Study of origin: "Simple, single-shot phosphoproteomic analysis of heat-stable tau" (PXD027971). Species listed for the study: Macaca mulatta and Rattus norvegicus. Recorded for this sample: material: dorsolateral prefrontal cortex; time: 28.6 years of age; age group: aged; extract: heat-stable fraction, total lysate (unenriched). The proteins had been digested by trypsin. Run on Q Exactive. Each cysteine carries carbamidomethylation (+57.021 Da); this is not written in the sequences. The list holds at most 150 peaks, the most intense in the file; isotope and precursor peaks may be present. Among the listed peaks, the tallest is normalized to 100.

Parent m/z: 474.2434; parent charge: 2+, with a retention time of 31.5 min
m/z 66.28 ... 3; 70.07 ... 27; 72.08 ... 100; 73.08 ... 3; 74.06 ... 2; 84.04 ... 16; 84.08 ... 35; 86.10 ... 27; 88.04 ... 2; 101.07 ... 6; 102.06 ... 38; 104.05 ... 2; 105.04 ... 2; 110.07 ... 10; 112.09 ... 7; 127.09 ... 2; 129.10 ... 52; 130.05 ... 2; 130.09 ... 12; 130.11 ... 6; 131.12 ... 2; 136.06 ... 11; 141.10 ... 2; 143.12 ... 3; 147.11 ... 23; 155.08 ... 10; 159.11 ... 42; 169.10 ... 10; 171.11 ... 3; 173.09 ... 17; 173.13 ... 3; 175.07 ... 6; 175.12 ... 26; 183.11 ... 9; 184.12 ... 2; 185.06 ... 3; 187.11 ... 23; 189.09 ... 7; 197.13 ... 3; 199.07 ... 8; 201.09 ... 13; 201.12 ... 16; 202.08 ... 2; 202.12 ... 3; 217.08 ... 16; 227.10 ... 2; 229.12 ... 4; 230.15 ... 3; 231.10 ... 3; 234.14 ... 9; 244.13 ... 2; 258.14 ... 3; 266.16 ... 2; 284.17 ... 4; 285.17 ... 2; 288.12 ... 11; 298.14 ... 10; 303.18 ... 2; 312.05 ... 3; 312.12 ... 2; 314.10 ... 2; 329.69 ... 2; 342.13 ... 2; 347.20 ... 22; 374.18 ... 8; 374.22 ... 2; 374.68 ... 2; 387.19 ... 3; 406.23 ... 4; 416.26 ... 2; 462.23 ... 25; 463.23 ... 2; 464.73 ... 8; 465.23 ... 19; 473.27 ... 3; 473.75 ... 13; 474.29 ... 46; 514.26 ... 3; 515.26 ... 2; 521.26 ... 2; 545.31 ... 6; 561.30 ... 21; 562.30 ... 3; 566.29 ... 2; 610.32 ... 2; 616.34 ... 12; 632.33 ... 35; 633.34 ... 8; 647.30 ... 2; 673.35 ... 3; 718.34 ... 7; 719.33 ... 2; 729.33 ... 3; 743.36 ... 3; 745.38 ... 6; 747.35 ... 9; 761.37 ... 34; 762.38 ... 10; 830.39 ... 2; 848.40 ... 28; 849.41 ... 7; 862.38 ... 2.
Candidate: VSEAVDATR - 99%
Calculated monoisotopic mass: 946.4720 Da; Error: +0.3 ppm; Intensity explained: 54%; Bond coverage: 7 of 8; Neutral mass: 946.472 Da
What each peak is: 72.08 -> imm V, 159.11 -> a2+, 102.06 -> imm E, 632.33 -> y6+, 761.37 -> y7+, 848.40 -> y8+, 175.12 -> y1+, 462.23 -> y4+, 187.11 -> b2+, 347.20 -> y3+, 561.30 -> y5+, 173.09 -> internal-AT, 217.08 -> internal-SE, 84.04 -> imm E-H2O, 201.09 -> internal-EA, 288.12 -> internal-SEA, 169.10 -> b2-H2O+, 155.08 -> internal-AT-H2O, 762.38 -> y7+ M+1, 298.14 -> b3-H2O+, 199.07 -> internal-SE-H2O, 633.34 -> y6+ M+1, 112.09 -> imm R-NH3, 189.09 -> internal-SE-CO, 849.41 -> y8+ M+1, 387.19 -> b4+, 143.12 -> internal-AV-CO, 73.08 -> imm V M+1, 171.11 -> internal-AV, 743.36 -> y7-H2O+, 562.30 -> y5+ M+1, 88.04 -> imm D, 74.06 -> imm T, 463.23 -> y4+ M+1